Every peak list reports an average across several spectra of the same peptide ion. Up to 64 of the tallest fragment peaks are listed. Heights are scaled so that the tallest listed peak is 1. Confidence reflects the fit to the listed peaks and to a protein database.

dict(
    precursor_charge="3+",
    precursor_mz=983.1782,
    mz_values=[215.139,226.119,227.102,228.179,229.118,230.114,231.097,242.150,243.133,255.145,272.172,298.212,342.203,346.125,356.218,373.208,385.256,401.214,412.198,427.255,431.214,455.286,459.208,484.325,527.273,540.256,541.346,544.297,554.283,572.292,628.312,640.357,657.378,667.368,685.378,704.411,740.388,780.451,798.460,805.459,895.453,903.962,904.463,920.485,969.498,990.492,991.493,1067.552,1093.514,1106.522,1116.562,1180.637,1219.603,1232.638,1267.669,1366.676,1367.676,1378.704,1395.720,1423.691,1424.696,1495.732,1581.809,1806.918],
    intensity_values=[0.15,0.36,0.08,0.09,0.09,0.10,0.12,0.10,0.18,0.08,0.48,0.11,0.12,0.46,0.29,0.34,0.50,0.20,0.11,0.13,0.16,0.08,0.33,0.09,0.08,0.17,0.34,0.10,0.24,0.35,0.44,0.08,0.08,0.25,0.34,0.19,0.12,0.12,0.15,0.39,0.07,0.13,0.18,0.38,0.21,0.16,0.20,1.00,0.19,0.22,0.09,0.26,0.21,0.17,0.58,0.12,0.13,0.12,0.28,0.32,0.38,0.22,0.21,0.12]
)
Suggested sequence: TEDILLLQTNPQWQSIFDTYGVLPR (confident, 99%)
Modified residues: none
Molecular formula: C135H207N33O41
Residues whose order the peaks leave open: T1-E2, Q8-N10, P11-Q12, P24-R25
What each peak is:
y2	272.17
y3	385.26
y4	484.33
y5	541.35
y6	704.41
y7	805.46
y8	920.49
y9	1067.55
y10	1180.64
y11	1267.67
y12	1395.72
y13	1581.81
y15	1806.92
y15^2+	903.96
b2	231.10
b3	346.13
b4	459.21
b5	572.29
b6	685.38
b7	798.46
y2-17	255.15
y12-17	1378.70
y15-17^2+	895.45
b5-18	554.28
b6-18	667.37
b7-18	780.45
a4	431.21
a5	544.30
a6	657.38
internal PQ	226.12
internal DI	229.12
internal QT	230.11
internal LQ	242.15
internal DIL	342.20
internal PQW	412.20
internal DILL	455.29
internal PQWQ	540.26
y15^2+ M+1	904.46

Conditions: Sample from Escherichia coli. Method used for fragmentation: HCD.